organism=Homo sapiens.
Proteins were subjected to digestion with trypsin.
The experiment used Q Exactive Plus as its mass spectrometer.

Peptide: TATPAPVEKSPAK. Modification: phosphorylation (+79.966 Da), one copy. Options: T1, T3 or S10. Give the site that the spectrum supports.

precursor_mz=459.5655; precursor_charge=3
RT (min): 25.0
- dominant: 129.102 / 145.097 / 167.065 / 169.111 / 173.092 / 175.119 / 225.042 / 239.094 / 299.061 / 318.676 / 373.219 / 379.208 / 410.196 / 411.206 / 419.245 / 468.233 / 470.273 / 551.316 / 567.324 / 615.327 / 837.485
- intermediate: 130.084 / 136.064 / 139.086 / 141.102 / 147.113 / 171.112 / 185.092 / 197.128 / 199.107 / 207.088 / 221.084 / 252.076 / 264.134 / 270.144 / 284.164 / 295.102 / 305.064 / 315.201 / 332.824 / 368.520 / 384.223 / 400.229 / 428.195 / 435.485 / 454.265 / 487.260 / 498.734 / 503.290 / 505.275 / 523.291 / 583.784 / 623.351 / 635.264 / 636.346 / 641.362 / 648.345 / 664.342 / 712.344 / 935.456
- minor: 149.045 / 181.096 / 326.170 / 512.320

Supporting ion data: y8^2 at 468.233 and y8 at 935.456. Fit: S10, not T3. The evidence from b2 at 173.092, y8^2 at 468.233 and y8 at 935.456 fits S10 and not T1. Localized to S10: TATPAPVEKS(+79.97)PAK.

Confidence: near certain, 99%
Ion assignments: {"y1 +K": 147.11, "y3 +PA": 315.20, "y8": 935.46, "y8^2": 468.23, "y10^3 +PA": 368.52, "b2 +TA": 173.09, "y1-H2O": 129.10, "y1-NH3": 130.08, "y4-H3PO4": 384.22, "y5-H3PO4": 512.32, "y6-H3PO4": 641.36, "y8-H3PO4": 837.49, "y8-H3PO4^2": 419.25, "y10-H3PO4^2": 503.29, "a2": 145.10, "int ATP": 270.14, "int PVE": 326.17, "int PVEK": 454.27}